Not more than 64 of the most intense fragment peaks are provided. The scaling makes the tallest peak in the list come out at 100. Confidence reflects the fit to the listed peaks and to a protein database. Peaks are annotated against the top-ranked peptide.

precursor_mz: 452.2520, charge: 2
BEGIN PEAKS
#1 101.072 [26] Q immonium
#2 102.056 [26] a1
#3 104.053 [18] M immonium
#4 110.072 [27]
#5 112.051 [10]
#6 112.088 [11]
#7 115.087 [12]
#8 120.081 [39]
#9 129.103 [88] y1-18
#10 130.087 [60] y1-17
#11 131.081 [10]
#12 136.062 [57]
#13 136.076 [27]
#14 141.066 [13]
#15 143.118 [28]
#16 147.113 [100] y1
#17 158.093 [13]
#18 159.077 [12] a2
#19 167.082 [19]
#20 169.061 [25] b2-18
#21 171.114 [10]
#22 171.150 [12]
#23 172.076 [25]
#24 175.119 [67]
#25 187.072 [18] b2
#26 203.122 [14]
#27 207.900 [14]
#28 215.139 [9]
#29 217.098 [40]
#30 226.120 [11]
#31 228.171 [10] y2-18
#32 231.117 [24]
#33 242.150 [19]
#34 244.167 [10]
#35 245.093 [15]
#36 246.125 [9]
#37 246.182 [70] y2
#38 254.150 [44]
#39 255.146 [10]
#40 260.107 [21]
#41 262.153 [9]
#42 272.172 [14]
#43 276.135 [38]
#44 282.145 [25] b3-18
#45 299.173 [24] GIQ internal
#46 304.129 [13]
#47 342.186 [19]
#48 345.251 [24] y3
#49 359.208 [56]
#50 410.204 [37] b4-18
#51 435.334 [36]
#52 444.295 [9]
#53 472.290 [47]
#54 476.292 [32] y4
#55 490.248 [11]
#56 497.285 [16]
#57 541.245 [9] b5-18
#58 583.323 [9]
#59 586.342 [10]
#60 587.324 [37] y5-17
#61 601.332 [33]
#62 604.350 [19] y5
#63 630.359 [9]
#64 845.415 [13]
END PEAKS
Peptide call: EGIQMVVK (99%)
Elemental formula: C39H70N10O12S
Monoisotopic mass: 902.4895 Da
Mass error: -0.1 ppm
Backbone bonds with an ion: 6 of 7
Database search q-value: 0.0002
Protein: Uncharacterized protein (NCU09693, V5IL77)
Residues: 82-89
Taxon: Neurospora crassa

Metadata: Biological source: Neurospora crassa. Sample details: strain: FGSC 2489; genotype: wild type; medium: Vogel's salts, pre-grown on 2% sucrose; treatment: D-xylose; dose: 2 mM; time: 2 minute; extract: IMAC phosphopeptide enrichment. Proteolysis: trypsin. Mass spectrometer: Q Exactive.